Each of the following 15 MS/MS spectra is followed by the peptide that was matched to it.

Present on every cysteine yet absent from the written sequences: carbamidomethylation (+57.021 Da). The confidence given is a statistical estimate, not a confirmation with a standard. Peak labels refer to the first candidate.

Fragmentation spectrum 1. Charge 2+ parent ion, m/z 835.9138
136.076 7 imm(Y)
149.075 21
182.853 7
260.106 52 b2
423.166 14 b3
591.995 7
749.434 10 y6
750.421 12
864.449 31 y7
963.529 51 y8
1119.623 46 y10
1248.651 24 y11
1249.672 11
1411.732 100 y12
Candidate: MQYEGVVDVFQTVR
ID confidence: highly likely, 90%
Modifications: none | Theoretical neutral mass: 1669.8134 Da | Explained intensity: 85%

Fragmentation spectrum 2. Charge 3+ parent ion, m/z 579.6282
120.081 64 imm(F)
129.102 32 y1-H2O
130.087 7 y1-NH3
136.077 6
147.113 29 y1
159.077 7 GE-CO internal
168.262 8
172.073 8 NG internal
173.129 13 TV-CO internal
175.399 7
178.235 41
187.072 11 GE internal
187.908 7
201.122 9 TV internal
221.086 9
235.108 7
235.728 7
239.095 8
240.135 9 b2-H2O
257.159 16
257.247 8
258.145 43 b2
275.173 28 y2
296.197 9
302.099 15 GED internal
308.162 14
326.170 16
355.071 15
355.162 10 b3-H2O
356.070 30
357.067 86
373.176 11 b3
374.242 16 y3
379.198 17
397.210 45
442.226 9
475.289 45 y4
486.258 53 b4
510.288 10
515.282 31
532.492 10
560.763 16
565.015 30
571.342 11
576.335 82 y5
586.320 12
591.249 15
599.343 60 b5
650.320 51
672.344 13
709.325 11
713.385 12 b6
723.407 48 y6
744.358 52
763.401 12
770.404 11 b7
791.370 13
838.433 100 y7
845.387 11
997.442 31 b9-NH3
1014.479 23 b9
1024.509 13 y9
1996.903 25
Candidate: KEDLLNGEDFTTVQK
ID confidence: almost certain, 99%
Modifications: none | Theoretical neutral mass: 1735.8628 Da | Explained intensity: 54%

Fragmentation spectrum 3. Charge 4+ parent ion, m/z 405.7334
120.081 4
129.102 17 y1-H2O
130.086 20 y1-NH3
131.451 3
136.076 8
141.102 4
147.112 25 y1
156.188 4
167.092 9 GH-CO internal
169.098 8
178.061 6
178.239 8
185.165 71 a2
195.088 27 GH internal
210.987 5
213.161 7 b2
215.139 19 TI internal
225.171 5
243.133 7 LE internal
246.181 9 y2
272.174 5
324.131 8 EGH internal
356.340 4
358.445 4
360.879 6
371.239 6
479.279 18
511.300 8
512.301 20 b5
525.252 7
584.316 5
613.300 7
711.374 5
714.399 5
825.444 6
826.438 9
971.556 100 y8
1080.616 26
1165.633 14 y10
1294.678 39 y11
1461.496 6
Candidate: LVLEGHPERETIVK
ID confidence: almost certain, 99%
Modifications: none | Theoretical neutral mass: 1618.9043 Da | Explained intensity: 68%

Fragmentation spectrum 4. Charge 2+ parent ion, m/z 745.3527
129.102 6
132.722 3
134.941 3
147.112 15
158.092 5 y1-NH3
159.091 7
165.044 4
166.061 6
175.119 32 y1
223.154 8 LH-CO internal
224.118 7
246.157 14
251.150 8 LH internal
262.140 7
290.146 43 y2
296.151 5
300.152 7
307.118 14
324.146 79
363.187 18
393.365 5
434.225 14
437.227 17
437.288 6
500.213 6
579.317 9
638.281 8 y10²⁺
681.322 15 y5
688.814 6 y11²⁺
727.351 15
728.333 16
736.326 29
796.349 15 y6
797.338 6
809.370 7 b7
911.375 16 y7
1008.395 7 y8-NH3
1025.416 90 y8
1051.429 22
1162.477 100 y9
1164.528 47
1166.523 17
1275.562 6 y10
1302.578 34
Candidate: ITLHNDDYIDDR
ID confidence: almost certain, 99%
Modifications: none | Theoretical neutral mass: 1488.6845 Da | Explained intensity: 46%

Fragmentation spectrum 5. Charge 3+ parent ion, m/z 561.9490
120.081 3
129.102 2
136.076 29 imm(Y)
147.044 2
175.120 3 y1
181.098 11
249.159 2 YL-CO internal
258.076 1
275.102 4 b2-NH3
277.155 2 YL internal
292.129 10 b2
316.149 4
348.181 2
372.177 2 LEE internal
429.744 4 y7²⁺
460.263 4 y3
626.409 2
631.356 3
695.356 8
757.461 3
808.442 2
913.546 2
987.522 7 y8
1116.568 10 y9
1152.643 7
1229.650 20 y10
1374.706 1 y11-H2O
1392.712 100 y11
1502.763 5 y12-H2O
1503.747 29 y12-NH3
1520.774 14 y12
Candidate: YQYLEELVADRER
ID confidence: almost certain, 99%
Modifications: none | Theoretical neutral mass: 1682.8264 Da | Explained intensity: 83%

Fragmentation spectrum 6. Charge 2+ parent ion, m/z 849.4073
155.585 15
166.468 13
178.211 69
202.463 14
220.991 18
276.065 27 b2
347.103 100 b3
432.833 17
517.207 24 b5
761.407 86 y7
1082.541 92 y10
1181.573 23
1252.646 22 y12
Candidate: CDAVAVGYTPLTDTSK
ID confidence: highly likely, 90%
Modifications: only the fixed ones | Theoretical neutral mass: 1696.7978 Da | Explained intensity: 67%

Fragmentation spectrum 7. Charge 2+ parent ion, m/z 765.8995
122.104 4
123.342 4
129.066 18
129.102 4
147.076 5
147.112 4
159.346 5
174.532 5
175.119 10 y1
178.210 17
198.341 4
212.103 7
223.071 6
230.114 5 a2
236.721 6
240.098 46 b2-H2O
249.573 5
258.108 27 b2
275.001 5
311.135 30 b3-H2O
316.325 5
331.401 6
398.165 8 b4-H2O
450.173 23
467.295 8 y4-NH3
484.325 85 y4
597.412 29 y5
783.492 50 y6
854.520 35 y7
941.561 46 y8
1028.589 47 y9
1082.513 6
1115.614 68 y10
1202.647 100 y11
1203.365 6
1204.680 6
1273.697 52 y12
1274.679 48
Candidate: EQASSSSAWLPVLR
ID confidence: almost certain, 99%
Modifications: none | Theoretical neutral mass: 1529.7838 Da | Explained intensity: 76%

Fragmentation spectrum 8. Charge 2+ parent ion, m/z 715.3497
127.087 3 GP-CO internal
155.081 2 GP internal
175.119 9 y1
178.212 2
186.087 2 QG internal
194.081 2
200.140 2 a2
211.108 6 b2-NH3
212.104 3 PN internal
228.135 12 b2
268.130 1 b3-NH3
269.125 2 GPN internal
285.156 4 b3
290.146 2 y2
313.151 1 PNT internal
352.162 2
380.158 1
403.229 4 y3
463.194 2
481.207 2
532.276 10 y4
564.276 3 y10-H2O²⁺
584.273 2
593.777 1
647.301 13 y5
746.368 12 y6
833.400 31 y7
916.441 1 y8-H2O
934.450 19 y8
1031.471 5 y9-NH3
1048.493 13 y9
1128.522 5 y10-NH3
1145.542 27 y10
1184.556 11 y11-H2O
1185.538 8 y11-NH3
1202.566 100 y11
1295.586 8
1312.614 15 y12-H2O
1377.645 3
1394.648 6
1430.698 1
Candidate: VQGPNTSVDELDR
ID confidence: almost certain, 99%
Modifications: none | Theoretical neutral mass: 1428.6845 Da | Explained intensity: 91%

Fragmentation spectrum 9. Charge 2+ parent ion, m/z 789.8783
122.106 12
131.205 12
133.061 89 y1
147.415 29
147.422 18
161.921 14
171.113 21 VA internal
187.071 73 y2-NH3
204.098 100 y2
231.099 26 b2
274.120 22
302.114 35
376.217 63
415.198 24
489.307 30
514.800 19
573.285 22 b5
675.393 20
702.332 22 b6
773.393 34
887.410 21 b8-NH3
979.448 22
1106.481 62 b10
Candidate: TETLQETTSDVAVAN
ID confidence: highly likely, 90%
Modifications: none | Theoretical neutral mass: 1577.7421 Da | Explained intensity: 55%

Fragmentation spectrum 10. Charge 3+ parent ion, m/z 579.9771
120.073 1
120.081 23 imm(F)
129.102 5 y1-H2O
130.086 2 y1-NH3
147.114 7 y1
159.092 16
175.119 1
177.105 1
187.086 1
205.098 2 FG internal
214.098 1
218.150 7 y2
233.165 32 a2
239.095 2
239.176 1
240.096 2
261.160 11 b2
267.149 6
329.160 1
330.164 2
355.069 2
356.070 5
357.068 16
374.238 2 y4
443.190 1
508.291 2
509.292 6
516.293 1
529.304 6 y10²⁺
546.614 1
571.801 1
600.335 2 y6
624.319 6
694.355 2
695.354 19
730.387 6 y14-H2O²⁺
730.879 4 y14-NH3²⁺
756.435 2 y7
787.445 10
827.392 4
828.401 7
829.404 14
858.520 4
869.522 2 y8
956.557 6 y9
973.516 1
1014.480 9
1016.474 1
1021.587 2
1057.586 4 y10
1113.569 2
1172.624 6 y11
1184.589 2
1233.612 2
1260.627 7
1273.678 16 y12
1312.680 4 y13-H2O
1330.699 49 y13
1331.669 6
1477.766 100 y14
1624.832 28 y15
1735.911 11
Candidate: IFFGTDTSLRPEGVAK
ID confidence: almost certain, 99%
Modifications: none | Theoretical neutral mass: 1736.9097 Da | Explained intensity: 65%

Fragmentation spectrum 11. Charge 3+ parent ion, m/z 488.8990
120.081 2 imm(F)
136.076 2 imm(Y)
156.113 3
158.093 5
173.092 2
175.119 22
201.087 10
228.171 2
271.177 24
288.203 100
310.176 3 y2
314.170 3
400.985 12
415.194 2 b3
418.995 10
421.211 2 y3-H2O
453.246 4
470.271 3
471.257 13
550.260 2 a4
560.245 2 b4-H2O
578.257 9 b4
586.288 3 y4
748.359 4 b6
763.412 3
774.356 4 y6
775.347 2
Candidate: EREYLGMFEYK
ID confidence: highly likely, 90%
Modifications: none | Theoretical neutral mass: 1463.6755 Da | Explained intensity: 13%

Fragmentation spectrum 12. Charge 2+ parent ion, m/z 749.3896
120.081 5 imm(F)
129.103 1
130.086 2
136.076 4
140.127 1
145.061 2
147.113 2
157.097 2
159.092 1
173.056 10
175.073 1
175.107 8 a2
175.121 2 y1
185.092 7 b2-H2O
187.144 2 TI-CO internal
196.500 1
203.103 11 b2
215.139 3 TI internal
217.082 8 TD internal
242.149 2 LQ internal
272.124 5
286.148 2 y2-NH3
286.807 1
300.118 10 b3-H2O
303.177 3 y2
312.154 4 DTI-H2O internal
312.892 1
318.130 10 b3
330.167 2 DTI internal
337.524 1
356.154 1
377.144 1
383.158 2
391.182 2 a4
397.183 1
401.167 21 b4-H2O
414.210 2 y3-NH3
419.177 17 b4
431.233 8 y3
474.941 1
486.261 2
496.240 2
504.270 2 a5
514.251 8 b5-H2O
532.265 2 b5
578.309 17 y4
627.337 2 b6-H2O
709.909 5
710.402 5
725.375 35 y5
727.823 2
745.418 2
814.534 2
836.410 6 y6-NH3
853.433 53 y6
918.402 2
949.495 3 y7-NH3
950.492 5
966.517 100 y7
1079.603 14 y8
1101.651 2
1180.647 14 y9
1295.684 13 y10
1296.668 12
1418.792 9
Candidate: TTDTILQFFQQR
ID confidence: almost certain, 99%
Modifications: none | Theoretical neutral mass: 1496.7623 Da | Explained intensity: 81%

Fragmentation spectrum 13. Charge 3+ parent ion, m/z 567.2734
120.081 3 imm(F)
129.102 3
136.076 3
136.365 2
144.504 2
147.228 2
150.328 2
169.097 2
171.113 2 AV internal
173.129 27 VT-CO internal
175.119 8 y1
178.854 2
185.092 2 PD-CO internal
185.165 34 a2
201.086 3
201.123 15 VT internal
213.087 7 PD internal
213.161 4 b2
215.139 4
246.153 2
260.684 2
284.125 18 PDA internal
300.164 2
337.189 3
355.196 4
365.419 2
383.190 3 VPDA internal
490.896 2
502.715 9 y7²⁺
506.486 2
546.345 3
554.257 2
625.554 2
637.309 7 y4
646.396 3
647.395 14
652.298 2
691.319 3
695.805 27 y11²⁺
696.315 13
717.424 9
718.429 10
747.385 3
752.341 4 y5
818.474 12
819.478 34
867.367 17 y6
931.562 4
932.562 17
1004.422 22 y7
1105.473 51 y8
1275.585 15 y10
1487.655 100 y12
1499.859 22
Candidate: LVPDAVTHDDFWER
ID confidence: almost certain, 99%
Modifications: none | Theoretical neutral mass: 1698.8002 Da | Explained intensity: 65%

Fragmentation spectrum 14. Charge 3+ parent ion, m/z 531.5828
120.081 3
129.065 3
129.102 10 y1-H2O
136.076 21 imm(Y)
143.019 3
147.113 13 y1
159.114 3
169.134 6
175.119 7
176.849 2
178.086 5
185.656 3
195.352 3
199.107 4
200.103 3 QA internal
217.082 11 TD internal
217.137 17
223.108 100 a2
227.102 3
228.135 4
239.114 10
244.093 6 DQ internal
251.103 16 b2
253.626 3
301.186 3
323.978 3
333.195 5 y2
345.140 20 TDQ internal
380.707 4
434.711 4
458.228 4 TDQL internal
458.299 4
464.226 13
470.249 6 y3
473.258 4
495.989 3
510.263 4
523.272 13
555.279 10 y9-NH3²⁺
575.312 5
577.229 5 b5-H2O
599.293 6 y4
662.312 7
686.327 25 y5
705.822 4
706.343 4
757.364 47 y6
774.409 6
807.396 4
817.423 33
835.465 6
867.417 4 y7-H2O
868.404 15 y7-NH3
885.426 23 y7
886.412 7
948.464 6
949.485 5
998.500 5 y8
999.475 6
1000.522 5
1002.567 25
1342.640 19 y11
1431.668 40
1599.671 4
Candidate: SYTDQLQASEHWK
ID confidence: almost certain, 99%
Modifications: none | Theoretical neutral mass: 1591.7267 Da | Explained intensity: 56%

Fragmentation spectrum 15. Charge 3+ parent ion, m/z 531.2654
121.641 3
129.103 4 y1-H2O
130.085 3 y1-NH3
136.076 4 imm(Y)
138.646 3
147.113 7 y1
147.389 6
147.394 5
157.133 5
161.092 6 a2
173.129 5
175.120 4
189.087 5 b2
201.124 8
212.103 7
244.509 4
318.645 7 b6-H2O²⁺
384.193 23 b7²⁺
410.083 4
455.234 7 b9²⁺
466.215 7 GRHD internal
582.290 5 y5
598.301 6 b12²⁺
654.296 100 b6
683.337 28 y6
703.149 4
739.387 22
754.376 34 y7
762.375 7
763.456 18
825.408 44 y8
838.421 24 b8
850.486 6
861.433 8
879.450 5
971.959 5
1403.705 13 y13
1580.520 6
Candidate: STGRHDIAATANSYK
ID confidence: almost certain, 99%
Modifications: none | Theoretical neutral mass: 1590.7750 Da | Explained intensity: 70%

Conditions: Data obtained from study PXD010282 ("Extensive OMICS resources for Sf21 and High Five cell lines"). Species in the dataset: Spodoptera frugiperda and Trichoplusia ni. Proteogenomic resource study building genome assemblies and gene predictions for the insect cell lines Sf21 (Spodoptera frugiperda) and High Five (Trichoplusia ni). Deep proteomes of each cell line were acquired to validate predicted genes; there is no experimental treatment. Proteins were digested with trypsin. Fragments with a clear isotope pattern were recalculated as singly charged ions.